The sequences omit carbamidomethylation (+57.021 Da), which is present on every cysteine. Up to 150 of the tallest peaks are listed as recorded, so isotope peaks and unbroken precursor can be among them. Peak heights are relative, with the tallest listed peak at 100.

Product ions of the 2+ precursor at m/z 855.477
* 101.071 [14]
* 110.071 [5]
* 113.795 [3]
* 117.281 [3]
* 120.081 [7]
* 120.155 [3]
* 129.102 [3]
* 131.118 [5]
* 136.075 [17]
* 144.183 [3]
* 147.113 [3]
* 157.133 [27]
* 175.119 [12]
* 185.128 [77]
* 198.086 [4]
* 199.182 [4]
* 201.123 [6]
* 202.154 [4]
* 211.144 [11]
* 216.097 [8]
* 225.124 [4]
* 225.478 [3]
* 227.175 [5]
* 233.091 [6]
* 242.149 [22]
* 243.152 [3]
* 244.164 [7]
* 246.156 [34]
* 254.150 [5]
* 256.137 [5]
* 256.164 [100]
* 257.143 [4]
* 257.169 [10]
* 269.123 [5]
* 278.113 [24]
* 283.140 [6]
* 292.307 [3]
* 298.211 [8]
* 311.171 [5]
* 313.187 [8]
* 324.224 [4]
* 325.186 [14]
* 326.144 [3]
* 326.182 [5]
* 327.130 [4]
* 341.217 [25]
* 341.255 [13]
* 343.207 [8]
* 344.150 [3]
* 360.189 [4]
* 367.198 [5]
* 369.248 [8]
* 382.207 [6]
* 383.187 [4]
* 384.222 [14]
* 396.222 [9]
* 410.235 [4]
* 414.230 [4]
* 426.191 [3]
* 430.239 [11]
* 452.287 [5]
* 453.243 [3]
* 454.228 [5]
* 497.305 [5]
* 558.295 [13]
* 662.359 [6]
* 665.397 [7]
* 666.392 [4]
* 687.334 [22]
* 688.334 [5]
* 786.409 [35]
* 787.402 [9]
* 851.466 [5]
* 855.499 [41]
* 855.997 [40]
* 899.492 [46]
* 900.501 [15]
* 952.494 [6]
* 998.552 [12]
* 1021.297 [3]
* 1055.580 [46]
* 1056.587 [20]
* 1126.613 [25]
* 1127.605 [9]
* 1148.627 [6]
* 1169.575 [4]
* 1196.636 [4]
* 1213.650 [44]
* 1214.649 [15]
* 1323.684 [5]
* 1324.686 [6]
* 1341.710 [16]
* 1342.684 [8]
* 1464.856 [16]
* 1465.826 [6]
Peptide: IAALQSAGVIVEQSPAR
Confidence in the match: 99%
Mods: none | Calculated monoisotopic mass: 1708.9472 Da | Bond coverage: 15 of 16 | Source protein: Succinate--CoA ligase [ADP-forming] subunit alpha, mitochondrial (DASC09_052170, A0AAV5QTI8) | Position in protein: 296-312 | Neutral mass: 1708.939 Da | Order not fixed by the main ion series: I1-A2
Peak annotations:
- 101.07: imm Q
- 157.13: a2
- 175.12: y1
- 185.13: b2
- 198.09: int(QS-H2O)
- 216.10: int(QS)
- 242.15: int(LQ)
- 243.15: int(LQ) iso1
- 246.16: y2
- 256.16: b3
- 257.17: b3 iso1
- 313.19: int(ALQ)
- 326.18: y3-NH3
- 341.22: int(AGVI)
- 341.26: a4
- 343.21: y3
- 369.25: b4
- 384.22: int(AALQ)
- 430.24: y4
- 497.31: b5
- 558.30: y5
- 662.36: y13-H2O++
- 687.33: y6
- 688.33: y6 iso1
- 786.41: y7
- 899.49: y8
- 900.50: y8 iso1
- 998.55: y9
- 1055.58: y10
- 1056.59: y10 iso1
- 1126.61: y11
- 1196.64: y12-NH3
- 1213.65: y12
- 1214.65: y12 iso1
- 1323.68: y13-H2O
- 1324.69: y13-NH3
- 1341.71: y13

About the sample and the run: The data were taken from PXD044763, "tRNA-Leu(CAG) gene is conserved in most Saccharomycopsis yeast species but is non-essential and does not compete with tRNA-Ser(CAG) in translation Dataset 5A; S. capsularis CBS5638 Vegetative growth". Species sampled: Saccharomycopsis capsularis. Conditions of this sample: strain: CBS5638; material: cells; time: 3 days (vegetative growth); medium: YPD agar. Protein cleavage by trypsin. Peptides were fragmented with HCD and the spectra were recorded on Q Exactive.